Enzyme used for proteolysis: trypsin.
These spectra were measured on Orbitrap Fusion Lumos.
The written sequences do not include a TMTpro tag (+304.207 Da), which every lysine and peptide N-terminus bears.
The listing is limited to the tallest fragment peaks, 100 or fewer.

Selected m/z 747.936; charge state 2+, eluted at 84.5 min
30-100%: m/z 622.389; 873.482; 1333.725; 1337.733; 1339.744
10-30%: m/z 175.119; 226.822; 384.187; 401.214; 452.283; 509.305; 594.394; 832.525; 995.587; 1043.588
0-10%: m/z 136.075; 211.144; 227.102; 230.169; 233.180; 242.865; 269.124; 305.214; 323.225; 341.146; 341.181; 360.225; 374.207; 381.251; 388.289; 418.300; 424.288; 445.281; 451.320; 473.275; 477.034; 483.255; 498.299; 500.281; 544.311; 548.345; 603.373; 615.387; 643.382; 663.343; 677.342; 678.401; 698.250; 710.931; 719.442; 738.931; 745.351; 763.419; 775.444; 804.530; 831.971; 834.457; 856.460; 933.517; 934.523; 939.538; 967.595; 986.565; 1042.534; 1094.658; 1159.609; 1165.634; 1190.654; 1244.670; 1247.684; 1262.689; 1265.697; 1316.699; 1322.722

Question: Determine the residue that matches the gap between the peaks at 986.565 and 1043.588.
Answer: Gap of 57.023 observed, consistent with residue mass 57.021 for glycine (G).

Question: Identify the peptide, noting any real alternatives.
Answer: FGLPIYVPER (99%)

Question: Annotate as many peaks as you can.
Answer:
Imm-Y	136.075
y1	175.119
internal-LP	211.144
internal-PE	227.102
tag ion	305.214
internal-PIY	374.207
internal-GLPI	381.251
y3-NH3	384.187
y3	401.214
a1	424.288
b1	452.283
internal-PIYV	473.275
y4-NH3	483.255
y4	500.281
b2	509.305
a3	594.394
b3	622.389
y5	663.343
b4	719.442
parent-H2O^2	738.931
a5	804.530
b5	832.525
y7-NH3	856.460
y7	873.482
a6	967.595
y8	986.565
b6	995.587
y9	1043.588
b7	1094.658

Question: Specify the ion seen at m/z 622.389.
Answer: What appears at m/z 622.389 is b3, namely the first 3 residues (FGL), charge 1+.